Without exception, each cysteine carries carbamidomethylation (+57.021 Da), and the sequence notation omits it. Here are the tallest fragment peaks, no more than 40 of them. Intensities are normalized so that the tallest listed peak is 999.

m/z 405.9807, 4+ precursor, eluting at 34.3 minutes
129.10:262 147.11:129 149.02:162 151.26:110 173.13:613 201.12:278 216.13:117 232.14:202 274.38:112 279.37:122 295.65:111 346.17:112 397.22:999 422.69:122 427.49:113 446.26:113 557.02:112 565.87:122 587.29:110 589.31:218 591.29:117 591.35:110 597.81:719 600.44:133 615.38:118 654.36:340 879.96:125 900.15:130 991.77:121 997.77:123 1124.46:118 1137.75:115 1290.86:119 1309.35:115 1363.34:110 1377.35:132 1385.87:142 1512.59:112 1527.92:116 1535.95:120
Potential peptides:
- ISLISKADIRYEGR - high
Elemental formula: C71H121N21O22; Monoisotopic mass: 1619.8995 Da; Mass error: -3.6 ppm; Share of listed intensity explained: 44%; Backbone bonds with an ion: 5 of 13; Observed mass: 1619.894 Da; Order taken from the database: I1-S2, S5-D8, I9-E12, G13-R14
Annotation: 173.13 -> a2 | 201.12 -> b2 | 216.13 -> int SK | 232.14 -> y2 | 397.22 -> y6++ | 597.81 -> y10++ | 654.36 -> y11++

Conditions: Peptides were produced with trypsin as the protease. The mass spectrometer was Orbitrap Fusion.